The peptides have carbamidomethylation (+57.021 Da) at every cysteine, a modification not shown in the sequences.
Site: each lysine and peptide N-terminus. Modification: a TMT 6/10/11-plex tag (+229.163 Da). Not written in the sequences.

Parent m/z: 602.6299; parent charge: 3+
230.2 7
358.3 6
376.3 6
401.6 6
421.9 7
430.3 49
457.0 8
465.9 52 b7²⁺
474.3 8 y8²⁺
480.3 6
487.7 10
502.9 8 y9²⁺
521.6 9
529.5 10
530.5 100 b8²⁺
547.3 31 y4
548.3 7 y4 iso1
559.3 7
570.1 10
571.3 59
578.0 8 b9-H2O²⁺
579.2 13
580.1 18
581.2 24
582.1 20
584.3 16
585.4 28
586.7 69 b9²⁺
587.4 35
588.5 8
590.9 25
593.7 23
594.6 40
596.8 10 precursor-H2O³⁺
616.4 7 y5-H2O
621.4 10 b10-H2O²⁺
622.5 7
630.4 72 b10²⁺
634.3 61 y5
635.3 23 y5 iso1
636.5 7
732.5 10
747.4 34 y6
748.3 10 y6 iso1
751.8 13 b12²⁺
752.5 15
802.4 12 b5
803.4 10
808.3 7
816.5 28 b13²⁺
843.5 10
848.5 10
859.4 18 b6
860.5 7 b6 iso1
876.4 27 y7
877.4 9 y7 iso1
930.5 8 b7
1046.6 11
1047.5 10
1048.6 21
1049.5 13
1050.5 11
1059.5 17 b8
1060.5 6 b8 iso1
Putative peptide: S[Formyl]VTEQGAELSNEER
ID confidence: 20%
Lower-ranked matches: SVT[Formyl]EQGAELSNEER (15%); anything else (65%)
Measured neutral mass: 1804.868 Da

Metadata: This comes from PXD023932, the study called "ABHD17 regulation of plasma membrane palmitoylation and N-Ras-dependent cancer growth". The sample was taken from Homo sapiens. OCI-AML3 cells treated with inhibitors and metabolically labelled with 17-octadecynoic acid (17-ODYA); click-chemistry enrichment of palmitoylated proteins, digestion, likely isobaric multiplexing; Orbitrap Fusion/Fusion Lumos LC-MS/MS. Sample conditions: strain: OCI-AML3; material: cells. enzyme=trypsin. The spectra were recorded with CID fragmentation. Fragment tolerance: 0.5 m/z.